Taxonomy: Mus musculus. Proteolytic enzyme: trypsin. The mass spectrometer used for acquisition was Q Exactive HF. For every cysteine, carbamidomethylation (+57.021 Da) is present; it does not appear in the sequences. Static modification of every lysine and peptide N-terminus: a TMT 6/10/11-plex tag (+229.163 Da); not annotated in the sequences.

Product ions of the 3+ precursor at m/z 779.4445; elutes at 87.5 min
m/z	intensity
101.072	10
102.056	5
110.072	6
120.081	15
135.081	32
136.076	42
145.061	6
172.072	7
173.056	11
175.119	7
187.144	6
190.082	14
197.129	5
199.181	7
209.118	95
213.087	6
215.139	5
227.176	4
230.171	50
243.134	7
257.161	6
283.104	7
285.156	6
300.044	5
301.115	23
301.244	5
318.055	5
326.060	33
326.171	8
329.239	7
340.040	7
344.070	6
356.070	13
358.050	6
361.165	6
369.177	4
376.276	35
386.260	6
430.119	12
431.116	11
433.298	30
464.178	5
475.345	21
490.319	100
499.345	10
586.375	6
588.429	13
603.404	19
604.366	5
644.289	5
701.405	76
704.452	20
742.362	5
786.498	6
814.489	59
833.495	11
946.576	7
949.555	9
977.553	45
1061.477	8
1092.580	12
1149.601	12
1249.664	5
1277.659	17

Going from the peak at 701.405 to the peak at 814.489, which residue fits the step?
Gap 113.084: leucine or isoleucine (L/I), residue mass 113.084.

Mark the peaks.
376.28 -> y1 | 433.30 -> y2 | 490.32 -> y3 | 603.40 -> y4 | 704.45 -> y5 | 833.50 -> y6 | 946.58 -> y7 | 329.24 -> b1 | 386.26 -> b2 | 499.35 -> b3 | 586.38 -> b4 | 701.41 -> b5 | 814.49 -> b6 | 977.55 -> b7 | 1092.58 -> b8 | 1149.60 -> b9 | 1277.66 -> b10 | 301.24 -> a1 | 786.50 -> a6 | 949.56 -> a7 | 1249.66 -> a10 | 145.06 -> N(deam)G-CO internal | 173.06 -> N(deam)G internal | 187.14 -> TI-CO internal | 197.13 -> TI-H2O internal | 199.18 -> IL-CO internal | 215.14 -> TI internal | 227.18 -> IL internal | 243.13 -> LE internal | 301.12 -> N(deam)GQ internal | 464.18 -> YN(deam)GQ internal | 101.07 -> imm(Q) | 102.06 -> imm(E) | 136.08 -> imm(Y) | 230.17 -> tag ion

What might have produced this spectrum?
VGLSDLYN(deam)GQILETIGGK (firm)

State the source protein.
Periostin (Postn, Q62009), residues 440 to 457.

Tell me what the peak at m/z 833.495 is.
m/z 833.495 is y6: the last 6 residues (ETIGGK), charge 1+.

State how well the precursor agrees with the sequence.
Error +3.2 ppm vs. calculated m/z 779.4420.

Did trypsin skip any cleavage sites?
Missed sites: 0.